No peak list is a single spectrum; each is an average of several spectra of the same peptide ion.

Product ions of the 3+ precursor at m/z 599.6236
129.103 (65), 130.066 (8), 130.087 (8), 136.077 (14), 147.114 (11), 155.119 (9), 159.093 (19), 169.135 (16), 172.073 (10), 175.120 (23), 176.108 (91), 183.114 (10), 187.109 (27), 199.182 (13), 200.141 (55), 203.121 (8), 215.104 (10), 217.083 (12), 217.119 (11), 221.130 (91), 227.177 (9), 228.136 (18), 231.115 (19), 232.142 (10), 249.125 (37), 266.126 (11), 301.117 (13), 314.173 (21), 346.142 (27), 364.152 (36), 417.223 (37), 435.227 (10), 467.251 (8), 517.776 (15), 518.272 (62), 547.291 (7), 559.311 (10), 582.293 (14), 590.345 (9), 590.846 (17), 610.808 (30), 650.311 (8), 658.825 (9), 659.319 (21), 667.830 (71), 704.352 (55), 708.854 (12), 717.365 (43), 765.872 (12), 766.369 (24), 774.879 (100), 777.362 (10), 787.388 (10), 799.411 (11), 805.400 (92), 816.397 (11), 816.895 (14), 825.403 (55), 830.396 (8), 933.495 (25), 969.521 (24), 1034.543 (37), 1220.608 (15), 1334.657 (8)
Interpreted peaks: 175.120: y1, 232.142: y2, 417.223: y4, 518.272: y5, 704.352: y6, 805.400: y7, 933.495: y8, 467.251: y8++, 1034.543: y9, 517.776: y9++, 582.293: y10++, 1220.608: y11, 610.808: y11++, 1334.657: y12, 667.830: y12++, 717.365: y13++, 774.879: y14++, 825.403: y15++, 249.125: b2, 364.152: b3, 787.388: y7-H2O, 658.825: y12-H2O++, 659.319: y12-NH3++, 708.854: y13-NH3++, 765.872: y14-H2O++, 766.369: y14-NH3++, 816.397: y15-H2O++, 816.895: y15-NH3++, 231.115: b2-H2O, 346.142: b3-H2O, 221.130: a2, 172.073: int. NG, 187.109: int. DV-CO, 215.104: int. DV, 217.083: int. TD, 301.117: int. NGE, 159.093: W immonium
Match: FTDVNGETKTWTGQGR (99%)
Formula: C77H117N23O27; Share of listed intensity explained: 69%; Cleavages seen: 14 of 15; Source protein: DNA-binding protein StpA (stpA, P0ACG1); Organism: Escherichia coli

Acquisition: Source species: Escherichia coli. Ions fragmented via HCD.